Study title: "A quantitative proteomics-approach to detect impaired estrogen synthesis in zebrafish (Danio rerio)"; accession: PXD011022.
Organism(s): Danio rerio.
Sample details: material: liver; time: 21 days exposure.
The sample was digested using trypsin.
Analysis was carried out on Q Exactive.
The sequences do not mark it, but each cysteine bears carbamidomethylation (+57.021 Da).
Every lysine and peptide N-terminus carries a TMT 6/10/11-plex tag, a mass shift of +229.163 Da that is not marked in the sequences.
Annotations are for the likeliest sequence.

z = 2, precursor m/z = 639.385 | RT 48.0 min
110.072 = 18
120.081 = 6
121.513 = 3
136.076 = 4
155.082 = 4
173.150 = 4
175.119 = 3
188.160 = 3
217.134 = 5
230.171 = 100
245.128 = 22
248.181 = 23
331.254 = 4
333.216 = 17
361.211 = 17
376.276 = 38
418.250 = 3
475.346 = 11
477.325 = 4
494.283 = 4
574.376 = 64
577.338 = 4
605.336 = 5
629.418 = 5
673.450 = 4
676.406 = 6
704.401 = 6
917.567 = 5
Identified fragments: y_1 at 376.276, y_2 at 477.325, y_3 at 574.376, y_4 at 673.450, y_6 at 917.567, b_1 at 361.211, b_3 at 605.336, b_4 at 704.401, a_1 at 333.216, a_3 at 577.338, a_4 at 676.406, int PF-CO at 217.134, int PF at 245.128, imm(F) at 120.081, intact tag at 230.171
Peptide matches: {"MPFVPTK": 0.99}
Modifications: only the fixed ones
Share of listed intensity explained: 77%
Backbone bonds with an ion: 5 of 6
Protein match: Aminomethyltransferase (amt, Q5XJA4)
Position in protein: 399-405
Organism: Danio rerio
Neutral mass: 1276.755 Da